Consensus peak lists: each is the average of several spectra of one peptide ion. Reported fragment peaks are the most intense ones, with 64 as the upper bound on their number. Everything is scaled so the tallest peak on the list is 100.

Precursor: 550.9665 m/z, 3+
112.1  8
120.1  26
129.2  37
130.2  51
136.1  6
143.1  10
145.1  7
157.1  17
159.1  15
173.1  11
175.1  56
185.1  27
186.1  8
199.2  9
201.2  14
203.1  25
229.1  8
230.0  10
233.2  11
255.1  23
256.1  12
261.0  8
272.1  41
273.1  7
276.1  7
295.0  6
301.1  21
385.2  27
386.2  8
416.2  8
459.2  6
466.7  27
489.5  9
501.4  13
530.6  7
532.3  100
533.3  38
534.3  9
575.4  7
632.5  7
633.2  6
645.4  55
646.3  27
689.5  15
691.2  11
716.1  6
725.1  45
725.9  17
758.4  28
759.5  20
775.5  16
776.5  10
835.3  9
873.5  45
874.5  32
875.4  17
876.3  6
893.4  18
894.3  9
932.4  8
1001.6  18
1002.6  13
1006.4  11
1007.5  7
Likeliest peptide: TTANDFKDIIFIPR 99%
Molecular formula: C76H119N19O22 | Calculated mass: 1649.8777 Da | Bonds covered: 12 of 13 | Order not shown by the fragments: D5-F6
Peaks accounted for:
ion	m/z
y1	175.1
y2	272.1
y3	385.2
y4	532.3
y5	645.4
y6	758.4
y7	873.5
y8	1001.6
y8 2+	501.4
y10 2+	632.5
y11 2+	689.5
y12 2+	725.1
y13 2+	775.5
b2	203.1
b8	893.4
b9	1006.4
y1-H2O	157.1
y2-NH3	255.1
b2-H2O	185.1
b6-NH3	633.2
imm(F)	120.1
y3 iso1	386.2
y4 iso1	533.3
y5 iso1	646.3
y7 iso1	874.5
b8 iso1	894.3
y8 iso1	1002.6
b9 iso1	1007.5

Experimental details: Sample: Zea mays. The technique used to fragment the peptides was HCD. The fragment scans are low resolution (about ±0.5 m/z).